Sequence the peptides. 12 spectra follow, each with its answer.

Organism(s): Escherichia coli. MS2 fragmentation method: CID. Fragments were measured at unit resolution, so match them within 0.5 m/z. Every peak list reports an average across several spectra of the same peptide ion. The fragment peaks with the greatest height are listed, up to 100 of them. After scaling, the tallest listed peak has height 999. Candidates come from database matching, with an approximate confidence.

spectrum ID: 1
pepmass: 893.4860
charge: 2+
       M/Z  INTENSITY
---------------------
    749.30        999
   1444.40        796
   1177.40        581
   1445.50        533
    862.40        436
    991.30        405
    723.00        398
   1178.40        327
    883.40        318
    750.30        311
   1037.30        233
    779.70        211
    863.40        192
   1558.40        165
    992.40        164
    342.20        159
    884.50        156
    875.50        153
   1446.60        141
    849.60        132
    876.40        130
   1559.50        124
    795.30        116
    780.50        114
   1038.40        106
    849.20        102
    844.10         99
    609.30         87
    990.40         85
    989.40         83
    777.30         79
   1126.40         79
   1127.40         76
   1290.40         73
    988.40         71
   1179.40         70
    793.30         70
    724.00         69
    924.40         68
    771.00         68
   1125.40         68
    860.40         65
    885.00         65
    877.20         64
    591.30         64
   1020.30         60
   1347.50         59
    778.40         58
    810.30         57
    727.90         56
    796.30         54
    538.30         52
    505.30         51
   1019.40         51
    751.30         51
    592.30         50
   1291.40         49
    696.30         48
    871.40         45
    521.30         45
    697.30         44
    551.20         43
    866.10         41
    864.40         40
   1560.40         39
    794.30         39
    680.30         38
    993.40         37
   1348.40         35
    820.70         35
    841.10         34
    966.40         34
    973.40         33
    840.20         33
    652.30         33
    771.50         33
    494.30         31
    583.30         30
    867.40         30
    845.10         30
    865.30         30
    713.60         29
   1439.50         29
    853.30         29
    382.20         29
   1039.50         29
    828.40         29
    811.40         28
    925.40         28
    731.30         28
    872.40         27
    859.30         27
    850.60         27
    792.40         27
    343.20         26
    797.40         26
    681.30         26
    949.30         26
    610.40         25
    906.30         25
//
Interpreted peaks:
342.20	b3
591.30	b6-H2O
609.30	b6
610.40	b6 M+1
652.30	y6
723.00	y13^2+
731.30	y7-H2O
749.30	y7
750.30	y7 M+1
777.30	b7-H2O
779.70	y14^2+
795.30	b7
796.30	b7 M+1
844.10	y15^2+ or y8-H2O
862.40	y8
863.40	y8 M+1
906.30	b8-H2O
924.40	b8
925.40	b8 M+1
973.40	y9-H2O
991.30	y9
992.40	y9 M+1
1019.40	b9-H2O
1020.30	b9-NH3
1037.30	b9
1038.40	b9 M+1
1177.40	y10
1178.40	y10 M+1
1290.40	y11
1291.40	y11 M+1
1347.50	y12
1348.40	y12 M+1
1439.50	b13
1444.40	y13
1445.50	y13 M+1
1558.40	y14
1559.50	y14 M+1
Peptide: VKNPGLWELPFGTTAR
Chance of being right: 0.99
Share of listed intensity explained: 66%
Bonds covered: 10 of 15
Taxon: Escherichia coli
Residues whose order the peaks leave open: V1-K2, F11-T13, T14-R16

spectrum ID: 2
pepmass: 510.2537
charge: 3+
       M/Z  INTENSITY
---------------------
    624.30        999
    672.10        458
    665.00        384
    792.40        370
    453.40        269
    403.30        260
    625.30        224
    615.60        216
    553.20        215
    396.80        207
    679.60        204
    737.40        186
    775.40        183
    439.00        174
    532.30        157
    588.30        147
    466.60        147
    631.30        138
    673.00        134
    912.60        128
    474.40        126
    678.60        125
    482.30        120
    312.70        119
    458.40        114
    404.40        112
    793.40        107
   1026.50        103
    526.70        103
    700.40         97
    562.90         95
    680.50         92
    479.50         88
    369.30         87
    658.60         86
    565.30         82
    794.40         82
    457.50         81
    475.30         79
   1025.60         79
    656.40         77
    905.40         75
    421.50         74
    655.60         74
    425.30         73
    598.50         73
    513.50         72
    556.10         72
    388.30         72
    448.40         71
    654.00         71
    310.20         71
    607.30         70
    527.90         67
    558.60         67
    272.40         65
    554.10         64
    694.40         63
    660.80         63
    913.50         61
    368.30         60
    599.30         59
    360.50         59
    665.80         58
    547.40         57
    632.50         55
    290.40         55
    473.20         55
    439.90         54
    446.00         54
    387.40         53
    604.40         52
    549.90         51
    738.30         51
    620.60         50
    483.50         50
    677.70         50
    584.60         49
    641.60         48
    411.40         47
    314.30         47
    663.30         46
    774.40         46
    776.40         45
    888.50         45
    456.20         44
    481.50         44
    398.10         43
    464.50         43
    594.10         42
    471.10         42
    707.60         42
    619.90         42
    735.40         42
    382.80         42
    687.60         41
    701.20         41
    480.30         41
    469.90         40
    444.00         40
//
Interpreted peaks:
310.20	y2
312.70	y5^2+
369.30	y6^2+
396.80	b7^2+
425.30	y3
453.40	b8^2+
456.20	b4-H2O
474.40	b4
553.20	y4
554.10	y4 M+1
588.30	b5
607.30	y5-NH3
624.30	y5
625.30	y5 M+1
665.00	y11^2+
735.40	b6
737.40	y6
738.30	y6 M+1
775.40	b7-NH3
792.40	b7
793.40	b7 M+1
905.40	b8
Peptide: SIC(+57.02)LNFGIAQDYK
Chance of being right: 0.99
Share of listed intensity explained: 39%
Bonds covered: 9 of 12
Taxon: Escherichia coli
Residues whose order the peaks leave open: S1-I2, C3-L4, Y12-K13

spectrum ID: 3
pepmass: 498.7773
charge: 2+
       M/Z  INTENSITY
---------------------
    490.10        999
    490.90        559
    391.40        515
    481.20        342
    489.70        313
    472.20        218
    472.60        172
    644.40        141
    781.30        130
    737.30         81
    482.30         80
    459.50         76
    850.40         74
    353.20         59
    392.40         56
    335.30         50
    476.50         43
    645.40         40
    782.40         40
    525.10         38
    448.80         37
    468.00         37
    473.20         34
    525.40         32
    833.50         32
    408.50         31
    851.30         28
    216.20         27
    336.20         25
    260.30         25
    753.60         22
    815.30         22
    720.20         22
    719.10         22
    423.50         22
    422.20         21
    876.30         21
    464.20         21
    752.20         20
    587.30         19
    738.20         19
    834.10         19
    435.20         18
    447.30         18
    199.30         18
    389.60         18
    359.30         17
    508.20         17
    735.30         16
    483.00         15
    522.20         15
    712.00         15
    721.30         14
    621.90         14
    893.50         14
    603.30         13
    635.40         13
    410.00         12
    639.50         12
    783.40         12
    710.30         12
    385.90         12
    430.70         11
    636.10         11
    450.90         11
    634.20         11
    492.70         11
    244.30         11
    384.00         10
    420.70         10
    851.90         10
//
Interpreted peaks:
216.20	b2
260.30	y2
335.30	b3-H2O
353.20	b3
391.40	y7^2+
472.20	y4
490.10	prec-H2O^2+
525.10	b5
644.40	y6
645.40	y6 M+1
720.20	b7-NH3
737.30	b7
738.20	b7 M+1
781.30	y7
782.40	y7 M+1
833.50	b8-NH3
850.40	b8
851.30	b8 M+1
Peptide: TNHGDIVIK
Chance of being right: 0.99
Share of listed intensity explained: 51%
Bonds covered: 5 of 8
Taxon: Escherichia coli
Residues whose order the peaks leave open: T1-N2, G4-D5, I6-V7

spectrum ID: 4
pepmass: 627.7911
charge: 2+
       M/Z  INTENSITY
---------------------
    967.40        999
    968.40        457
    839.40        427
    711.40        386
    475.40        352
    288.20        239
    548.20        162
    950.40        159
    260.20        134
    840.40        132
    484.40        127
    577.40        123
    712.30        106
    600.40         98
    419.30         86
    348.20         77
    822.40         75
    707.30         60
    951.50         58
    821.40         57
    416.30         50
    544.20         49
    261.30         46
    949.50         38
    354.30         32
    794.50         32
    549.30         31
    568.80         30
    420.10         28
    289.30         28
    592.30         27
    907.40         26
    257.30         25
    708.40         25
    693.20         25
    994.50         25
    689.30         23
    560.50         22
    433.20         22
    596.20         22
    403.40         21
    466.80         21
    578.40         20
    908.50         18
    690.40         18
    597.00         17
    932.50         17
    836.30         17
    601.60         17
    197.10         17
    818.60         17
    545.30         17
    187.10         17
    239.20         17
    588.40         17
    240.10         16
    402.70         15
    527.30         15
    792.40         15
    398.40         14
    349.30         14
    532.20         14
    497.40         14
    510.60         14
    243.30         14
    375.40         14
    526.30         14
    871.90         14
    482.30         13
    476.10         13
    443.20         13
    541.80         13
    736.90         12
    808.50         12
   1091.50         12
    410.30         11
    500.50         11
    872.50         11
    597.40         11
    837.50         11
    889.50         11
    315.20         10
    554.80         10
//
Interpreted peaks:
260.20	a2
288.20	b2
348.20	y4
416.30	b3
419.30	y5
420.10	y5 M+1
475.40	y9-H2O^2+
484.40	y9^2+
544.20	b4
545.30	b4 M+1
548.20	y6
549.30	y6 M+1
577.40	y10^2+
689.30	b5-H2O
693.20	y7-H2O
707.30	b5
708.40	b5 M+1
711.40	y7
712.30	y7 M+1
821.40	y8-H2O
822.40	y8-NH3
839.40	y8
840.40	y8 M+1
907.40	b7
908.50	b7 M+1
949.50	y9-H2O
950.40	y9-NH3
951.50	y9-NH3 M+1
967.40	y9
968.40	y9 M+1
994.50	b8
Peptide: TWQQYEASGGK
Chance of being right: 0.99
Share of listed intensity explained: 82%
Bonds covered: 8 of 10
Taxon: Escherichia coli
Residues whose order the peaks leave open: G9-K11

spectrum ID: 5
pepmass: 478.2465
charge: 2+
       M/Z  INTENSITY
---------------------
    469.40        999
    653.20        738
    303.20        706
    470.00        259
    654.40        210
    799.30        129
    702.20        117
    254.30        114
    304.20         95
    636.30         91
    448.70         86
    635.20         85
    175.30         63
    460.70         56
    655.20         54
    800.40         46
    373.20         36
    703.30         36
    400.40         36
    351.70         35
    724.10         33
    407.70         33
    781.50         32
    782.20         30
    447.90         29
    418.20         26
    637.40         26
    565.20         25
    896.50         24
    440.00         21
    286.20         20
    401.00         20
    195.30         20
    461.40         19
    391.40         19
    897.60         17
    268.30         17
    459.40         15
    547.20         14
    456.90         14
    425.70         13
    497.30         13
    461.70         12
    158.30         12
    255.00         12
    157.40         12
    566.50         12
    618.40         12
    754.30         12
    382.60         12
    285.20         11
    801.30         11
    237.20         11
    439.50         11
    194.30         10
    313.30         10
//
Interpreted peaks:
175.30	y1
254.30	b2
286.20	y3-NH3
303.20	y3
351.70	y6^2+
373.20	b3-H2O
418.20	y4
469.40	prec-H2O^2+
565.20	y5
635.20	b5-H2O
636.30	b5-NH3
637.40	b5-NH3 M+1
653.20	b5
702.20	y6
703.30	y6 M+1
782.20	y7-NH3
799.30	y7
800.40	y7 M+1
Peptide: RPHFDAGR
Chance of being right: 0.99
Share of listed intensity explained: 72%
Bonds covered: 6 of 7
Taxon: Escherichia coli
Residues whose order the peaks leave open: A6-G7

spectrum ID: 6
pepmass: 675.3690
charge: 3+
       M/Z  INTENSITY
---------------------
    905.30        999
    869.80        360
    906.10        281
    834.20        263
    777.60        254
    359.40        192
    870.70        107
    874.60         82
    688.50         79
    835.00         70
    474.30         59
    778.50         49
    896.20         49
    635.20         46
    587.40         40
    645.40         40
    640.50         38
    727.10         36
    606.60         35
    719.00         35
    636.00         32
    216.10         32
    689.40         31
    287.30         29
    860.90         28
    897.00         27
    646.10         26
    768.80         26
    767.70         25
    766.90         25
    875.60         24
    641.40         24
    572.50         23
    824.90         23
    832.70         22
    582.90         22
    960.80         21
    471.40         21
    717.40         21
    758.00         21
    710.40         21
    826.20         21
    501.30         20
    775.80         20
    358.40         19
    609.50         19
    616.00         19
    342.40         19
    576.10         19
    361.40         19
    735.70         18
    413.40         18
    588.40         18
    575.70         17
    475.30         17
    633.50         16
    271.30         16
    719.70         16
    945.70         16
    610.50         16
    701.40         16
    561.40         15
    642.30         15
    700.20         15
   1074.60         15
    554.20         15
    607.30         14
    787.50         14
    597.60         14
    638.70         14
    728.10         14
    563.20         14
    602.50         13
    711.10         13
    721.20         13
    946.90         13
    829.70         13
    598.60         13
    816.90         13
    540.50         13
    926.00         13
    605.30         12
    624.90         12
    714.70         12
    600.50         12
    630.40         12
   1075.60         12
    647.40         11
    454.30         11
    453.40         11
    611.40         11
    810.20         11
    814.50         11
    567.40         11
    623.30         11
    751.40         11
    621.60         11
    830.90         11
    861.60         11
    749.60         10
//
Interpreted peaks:
216.10	b2
287.30	b3
471.40	b5
474.30	y3
475.30	y3 M+1
572.50	b6
587.40	y4
588.40	y4 M+1
606.60	y10^2+
688.50	y5
689.40	y5 M+1
727.10	y12^2+
777.60	y13^2+
832.70	b16^2+
834.20	y14^2+
869.80	y15^2+
874.60	y7
875.60	y7 M+1
905.30	y16^2+
Peptide: SQAALTQLHEASVTLIWR
Chance of being right: 0.99
Share of listed intensity explained: 54%
Bonds covered: 11 of 17
Taxon: Escherichia coli
Residues whose order the peaks leave open: S1-Q2, Q7-L8, H9-A11, S12-V13, W17-R18

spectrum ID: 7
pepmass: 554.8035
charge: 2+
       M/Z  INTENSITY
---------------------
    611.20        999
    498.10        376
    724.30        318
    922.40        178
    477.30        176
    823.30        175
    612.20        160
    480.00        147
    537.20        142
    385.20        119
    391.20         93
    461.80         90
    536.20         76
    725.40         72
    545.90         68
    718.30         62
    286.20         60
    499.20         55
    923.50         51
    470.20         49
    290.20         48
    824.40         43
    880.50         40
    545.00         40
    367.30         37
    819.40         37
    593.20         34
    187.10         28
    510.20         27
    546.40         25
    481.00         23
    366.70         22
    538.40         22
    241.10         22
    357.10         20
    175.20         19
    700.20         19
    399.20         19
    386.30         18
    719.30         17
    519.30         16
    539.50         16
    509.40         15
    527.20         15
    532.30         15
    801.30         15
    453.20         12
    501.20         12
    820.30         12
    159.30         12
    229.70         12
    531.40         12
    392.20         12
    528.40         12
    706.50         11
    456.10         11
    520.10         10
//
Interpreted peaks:
187.10	b2
286.20	b3
290.20	y2
357.10	a4
367.30	b4-H2O
385.20	b4
386.30	b4 M+1
391.20	y3
392.20	y3 M+1
461.80	y8^2+
470.20	a5
498.10	b5
499.20	b5 M+1
536.20	y4-H2O
537.20	b6-H2O or y4-NH3
545.90	prec-H2O^2+
593.20	y5-H2O
611.20	y5
612.20	y5 M+1
718.30	b7
719.30	b7 M+1
724.30	y6
725.40	y6 M+1
819.40	b8
820.30	b8 M+1
823.30	y7
824.40	y7 M+1
922.40	y8
923.50	y8 M+1
Peptide: SVVVLGYTDR
Chance of being right: 0.99
Share of listed intensity explained: 81%
Bonds covered: 6 of 9
Taxon: Escherichia coli
Residues whose order the peaks leave open: S1-V2, G6-Y7, D9-R10

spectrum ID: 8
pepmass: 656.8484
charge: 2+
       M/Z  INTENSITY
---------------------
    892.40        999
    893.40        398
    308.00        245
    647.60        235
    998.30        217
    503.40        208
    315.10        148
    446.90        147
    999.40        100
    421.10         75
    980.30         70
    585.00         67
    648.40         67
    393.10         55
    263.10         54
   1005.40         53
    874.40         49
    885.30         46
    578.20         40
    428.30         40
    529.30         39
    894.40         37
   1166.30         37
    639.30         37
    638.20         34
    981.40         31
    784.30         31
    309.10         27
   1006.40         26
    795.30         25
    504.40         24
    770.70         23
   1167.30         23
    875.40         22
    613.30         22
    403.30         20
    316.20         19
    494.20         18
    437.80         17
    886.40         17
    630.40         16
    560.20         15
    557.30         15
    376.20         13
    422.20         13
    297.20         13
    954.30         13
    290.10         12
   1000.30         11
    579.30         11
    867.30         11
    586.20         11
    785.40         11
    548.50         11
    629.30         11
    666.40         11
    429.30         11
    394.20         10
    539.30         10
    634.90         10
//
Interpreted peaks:
308.00	b3
315.10	y3
393.10	a4
421.10	b4
422.20	b4 M+1
428.30	y4
429.30	y4 M+1
446.90	y8^2+
503.40	y9^2+
529.30	y5
585.00	y10^2+
613.30	y11^2+
647.60	prec-H2O^2+
784.30	b7
785.40	b7 M+1
795.30	y7
874.40	y8-H2O
885.30	b8
886.40	b8 M+1
892.40	y8
893.40	y8 M+1
980.30	b9-H2O
981.40	b9-H2O M+1
998.30	b9
999.40	b9 M+1
1005.40	y9
1006.40	y9 M+1
1166.30	b11
1167.30	b11 M+1
Peptide: SGYLPEHTLPAK
Chance of being right: 0.99
Share of listed intensity explained: 84%
Bonds covered: 9 of 11
Taxon: Escherichia coli
Residues whose order the peaks leave open: E6-H7, P10-A11

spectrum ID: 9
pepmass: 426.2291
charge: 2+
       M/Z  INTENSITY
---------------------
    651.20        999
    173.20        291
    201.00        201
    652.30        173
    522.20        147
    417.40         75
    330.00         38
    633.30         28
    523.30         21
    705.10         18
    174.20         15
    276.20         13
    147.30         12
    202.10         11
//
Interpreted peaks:
173.20	a2
201.00	b2
330.00	b3
417.40	prec-H2O^2+
522.20	y4
523.30	y4 M+1
633.30	y5-H2O
651.20	y5
652.30	y5 M+1
Peptide: SLEVFEK
Chance of being right: 0.95
Share of listed intensity explained: 97%
Bonds covered: 2 of 6
Taxon: Escherichia coli
Residues whose order the peaks leave open: S1-L2, V4-K7

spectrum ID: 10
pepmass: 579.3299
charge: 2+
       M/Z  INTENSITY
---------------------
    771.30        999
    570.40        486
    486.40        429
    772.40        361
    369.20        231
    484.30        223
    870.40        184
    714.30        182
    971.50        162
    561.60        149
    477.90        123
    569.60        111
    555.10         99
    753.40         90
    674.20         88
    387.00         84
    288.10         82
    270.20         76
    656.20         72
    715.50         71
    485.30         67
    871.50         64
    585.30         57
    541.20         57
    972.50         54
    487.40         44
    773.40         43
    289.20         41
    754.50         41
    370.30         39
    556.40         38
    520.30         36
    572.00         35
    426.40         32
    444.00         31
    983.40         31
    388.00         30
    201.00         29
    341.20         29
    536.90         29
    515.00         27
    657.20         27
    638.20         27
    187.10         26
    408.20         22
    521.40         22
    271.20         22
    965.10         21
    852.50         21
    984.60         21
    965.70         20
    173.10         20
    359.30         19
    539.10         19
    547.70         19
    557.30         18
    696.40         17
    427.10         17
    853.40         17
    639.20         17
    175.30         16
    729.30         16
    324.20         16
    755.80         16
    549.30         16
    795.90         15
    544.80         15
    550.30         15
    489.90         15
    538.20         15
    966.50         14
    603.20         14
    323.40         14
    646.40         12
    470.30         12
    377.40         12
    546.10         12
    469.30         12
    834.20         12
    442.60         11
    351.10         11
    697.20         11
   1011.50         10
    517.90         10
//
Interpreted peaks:
187.10	b2
288.10	b3 or y2
369.20	y3-H2O or b4-H2O
387.00	b4 or y3
444.00	b5
484.30	y4
485.30	y4 M+1
486.40	y9^2+
555.10	b6-H2O
570.40	prec-H2O^2+
585.30	y5
656.20	b7-H2O
657.20	b7-H2O M+1
674.20	b7
714.30	y6
753.40	y7-H2O or b8-H2O
771.30	y7
772.40	y7 M+1
870.40	y8 or b9
971.50	y9
972.50	y9 M+1
983.40	b10
984.60	b10 M+1
Peptide: SVTVGETPVIR
Chance of being right: 0.99
Share of listed intensity explained: 70%
Bonds covered: 6 of 10
Taxon: Escherichia coli
Residues whose order the peaks leave open: S1-V2, T3-V4, P8-I10

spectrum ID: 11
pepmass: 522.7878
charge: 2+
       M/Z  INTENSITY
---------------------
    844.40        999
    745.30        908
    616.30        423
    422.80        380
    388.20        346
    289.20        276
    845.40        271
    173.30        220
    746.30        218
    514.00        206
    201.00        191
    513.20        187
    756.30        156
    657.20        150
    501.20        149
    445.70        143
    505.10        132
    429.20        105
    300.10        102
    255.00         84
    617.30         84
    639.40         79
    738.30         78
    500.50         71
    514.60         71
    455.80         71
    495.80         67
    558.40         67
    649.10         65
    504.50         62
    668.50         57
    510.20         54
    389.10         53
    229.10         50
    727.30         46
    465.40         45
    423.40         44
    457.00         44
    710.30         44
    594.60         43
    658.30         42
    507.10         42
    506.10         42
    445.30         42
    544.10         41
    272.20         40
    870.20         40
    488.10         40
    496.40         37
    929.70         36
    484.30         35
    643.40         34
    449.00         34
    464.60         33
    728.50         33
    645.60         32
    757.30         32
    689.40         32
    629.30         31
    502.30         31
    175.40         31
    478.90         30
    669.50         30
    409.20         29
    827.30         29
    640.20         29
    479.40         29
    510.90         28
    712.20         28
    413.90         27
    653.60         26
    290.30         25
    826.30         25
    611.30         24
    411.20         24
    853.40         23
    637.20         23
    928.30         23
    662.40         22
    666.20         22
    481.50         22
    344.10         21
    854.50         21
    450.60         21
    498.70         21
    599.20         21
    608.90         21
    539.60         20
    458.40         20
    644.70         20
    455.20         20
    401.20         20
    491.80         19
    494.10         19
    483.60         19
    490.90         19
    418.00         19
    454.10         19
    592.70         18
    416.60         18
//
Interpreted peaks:
201.00	b2
289.20	y2
300.10	b3
388.20	y3
389.10	y3 M+1
411.20	b4-H2O
422.80	y7^2+
429.20	b4
501.20	y4
502.30	y4 M+1
514.00	prec-H2O^2+
544.10	b5
599.20	y5-NH3
616.30	y5
617.30	y5 M+1
657.20	b6
658.30	b6 M+1
727.30	y6-H2O
738.30	b7-H2O
745.30	y6
746.30	y6 M+1
756.30	b7
757.30	b7 M+1
827.30	y7-NH3
844.40	y7
845.40	y7 M+1
853.40	b8-NH3
Peptide: SLVEDLVNR
Chance of being right: 0.99
Share of listed intensity explained: 63%
Bonds covered: 6 of 8
Taxon: Escherichia coli
Residues whose order the peaks leave open: S1-L2, N8-R9

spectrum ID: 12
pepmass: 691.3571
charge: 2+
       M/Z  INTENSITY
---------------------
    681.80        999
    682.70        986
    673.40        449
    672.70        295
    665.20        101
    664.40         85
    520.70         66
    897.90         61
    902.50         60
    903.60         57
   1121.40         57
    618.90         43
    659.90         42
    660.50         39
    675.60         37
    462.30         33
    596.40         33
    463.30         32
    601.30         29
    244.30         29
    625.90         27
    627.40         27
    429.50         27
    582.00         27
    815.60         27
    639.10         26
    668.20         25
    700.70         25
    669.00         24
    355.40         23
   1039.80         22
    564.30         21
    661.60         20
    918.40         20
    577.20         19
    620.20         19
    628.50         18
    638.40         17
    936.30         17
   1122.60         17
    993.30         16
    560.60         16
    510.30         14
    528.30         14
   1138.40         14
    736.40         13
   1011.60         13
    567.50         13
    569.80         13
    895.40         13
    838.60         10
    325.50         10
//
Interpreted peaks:
244.30	y2
355.40	y3-NH3
429.50	y4
462.30	b4-H2O
520.70	y10^2+
627.40	y12^2+
664.40	b6-H2O
665.20	b6-NH3
700.70	y7
815.60	y8
902.50	y9
1039.80	y10
Peptide: QTLHSDATVGQPK
Chance of being right: 0.99
Share of listed intensity explained: 13%
Bonds covered: 7 of 12
Taxon: Escherichia coli
Residues whose order the peaks leave open: T2-L3, A7-V9, G10-Q11, P12-K13